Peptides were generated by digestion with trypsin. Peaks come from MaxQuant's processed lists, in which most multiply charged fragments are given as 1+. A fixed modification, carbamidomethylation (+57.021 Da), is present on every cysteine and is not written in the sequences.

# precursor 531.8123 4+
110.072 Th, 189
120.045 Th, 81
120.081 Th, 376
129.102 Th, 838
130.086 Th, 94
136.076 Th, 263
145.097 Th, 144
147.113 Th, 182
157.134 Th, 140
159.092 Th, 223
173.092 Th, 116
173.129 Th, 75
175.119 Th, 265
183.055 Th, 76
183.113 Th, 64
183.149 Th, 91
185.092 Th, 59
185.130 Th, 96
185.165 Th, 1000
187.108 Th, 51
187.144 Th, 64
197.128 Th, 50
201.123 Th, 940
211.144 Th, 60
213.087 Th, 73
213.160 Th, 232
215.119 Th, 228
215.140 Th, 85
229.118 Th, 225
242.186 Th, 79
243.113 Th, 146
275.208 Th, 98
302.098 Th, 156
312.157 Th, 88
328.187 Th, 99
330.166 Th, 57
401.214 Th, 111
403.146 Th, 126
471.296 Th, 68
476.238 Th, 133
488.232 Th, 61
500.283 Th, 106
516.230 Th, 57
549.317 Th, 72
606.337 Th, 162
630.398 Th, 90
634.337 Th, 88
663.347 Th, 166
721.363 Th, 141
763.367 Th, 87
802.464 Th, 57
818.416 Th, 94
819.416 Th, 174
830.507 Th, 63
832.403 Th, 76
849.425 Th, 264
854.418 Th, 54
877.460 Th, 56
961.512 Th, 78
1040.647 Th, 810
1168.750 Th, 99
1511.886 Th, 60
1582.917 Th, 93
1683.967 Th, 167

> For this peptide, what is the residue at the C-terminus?
It is lysine (K).

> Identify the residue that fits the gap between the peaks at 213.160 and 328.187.
Here the gap is 115.027, a match for aspartate (D) with its residue mass of 115.027.

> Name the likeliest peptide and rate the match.
LVDLTADDLKPLTVNQIKK - 99%

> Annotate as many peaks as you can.
185.165 a2, 129.102 y1-18, 1040.647 y9, 213.160 b2, 147.113 y1, 1683.967 y15, 302.098 internal ADD, 403.146 internal TADD, 328.187 b3, 1168.750 y10, 275.208 y2, 130.086 y1-17, 1582.917 y14, 630.398 y5, 312.157 internal DLT-18, 830.507 y7, 1511.886 y13, 330.166 internal DLT

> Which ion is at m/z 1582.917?
The signal at m/z 1582.917 corresponds to y14, namely the last 14 residues (ADDLKPLTVNQIKK), charge 1+.

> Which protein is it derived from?
serine--tRNA ligase (SFRICE_019475, A0A2H1WKB7, Spodoptera frugiperda), residues 89 to 107; it is shared, with other genes numbering 2.

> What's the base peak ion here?
You are looking at a2 at m/z 185.165, which corresponds to the first 2 residues (LV), charge 1+, minus CO.

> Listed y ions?
y1, y2, y5, y7, y9, y10, y13, y14 and y15.